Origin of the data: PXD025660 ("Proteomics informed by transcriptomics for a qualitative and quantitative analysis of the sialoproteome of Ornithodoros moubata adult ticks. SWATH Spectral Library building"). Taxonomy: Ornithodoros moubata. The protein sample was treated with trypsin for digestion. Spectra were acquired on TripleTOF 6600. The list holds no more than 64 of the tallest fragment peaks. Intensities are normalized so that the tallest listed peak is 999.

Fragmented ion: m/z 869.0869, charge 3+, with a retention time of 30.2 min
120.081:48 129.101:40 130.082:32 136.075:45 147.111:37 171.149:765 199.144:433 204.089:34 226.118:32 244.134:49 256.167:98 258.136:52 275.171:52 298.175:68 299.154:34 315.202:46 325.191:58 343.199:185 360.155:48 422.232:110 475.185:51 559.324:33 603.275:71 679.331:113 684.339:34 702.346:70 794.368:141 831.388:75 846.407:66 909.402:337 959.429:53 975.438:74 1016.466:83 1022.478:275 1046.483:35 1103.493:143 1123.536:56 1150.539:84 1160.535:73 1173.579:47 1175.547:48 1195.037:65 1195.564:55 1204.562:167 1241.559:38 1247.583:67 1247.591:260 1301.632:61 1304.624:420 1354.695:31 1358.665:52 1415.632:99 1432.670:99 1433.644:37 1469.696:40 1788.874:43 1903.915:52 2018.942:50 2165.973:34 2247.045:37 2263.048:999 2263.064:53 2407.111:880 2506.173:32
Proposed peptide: VVGSPFDDKVEQGPQIDDEQFQK
Chance of being right: 99%
Lower-ranked matches: nothing close
Mods: none
Formula: C114H173N29O41
Calculated mass: 2604.2344 Da
Mass error: +1.7 ppm
Intensity explained: 80%
Backbone bonds with an ion: 18 of 22
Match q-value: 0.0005
Protein match: Aldehyde dehydrogenase domain-containing protein (A0A1Z5LI79)
Residues: 321-343
Protein's organism: Ornithodoros moubata
Observed mass: 2604.239 Da
Residues whose order the peaks leave open: K9-E11, E19-F21
Interpreted peaks:
120.081 48 imm F
129.101 40 y1-H2O
130.082 32 ?
136.075 45 ?
147.111 37 y1
171.149 765 a2
199.144 433 b2
204.089 34 ?
226.118 32 int PQ
244.134 49 int DK
256.167 98 b3
258.136 52 ?
275.171 52 y2
298.175 68 ?
299.154 34 ?
315.202 46 a4
325.191 58 b4-H2O
343.199 185 b4
360.155 48 int PFD
422.232 110 ?
475.185 51 int PFDD
559.324 33 ?
603.275 71 int PFDDK
679.331 113 y5
684.339 34 b7-H2O
702.346 70 b7
794.368 141 y6
831.388 75 ?
846.407 66 ?
909.402 337 y7
959.429 53 ?
975.438 74 ?
1016.466 83 ?
1022.478 275 y8
1046.483 35 ?
1103.493 143 ?
1123.536 56 ?
1150.539 84 y9
1160.535 73 ?
1173.579 47 b11
1175.547 48 y20²⁺
1195.037 65 y21-H2O²⁺
1195.564 55 ?
1204.562 167 ?
1241.559 38 ?
1247.583 67 ?
1247.591 260 y10
1301.632 61 b12
1304.624 420 y11
1354.695 31 ?
1358.665 52 b13
1415.632 99 y12-NH3
1432.670 99 y12
1433.644 37 ?
1469.696 40 ?
1788.874 43 y15
1903.915 52 y16
2018.942 50 y17
2165.973 34 y18
2247.045 37 ?
2263.048 999 y19
2263.064 53 ?
2407.111 880 y21
2506.173 32 y22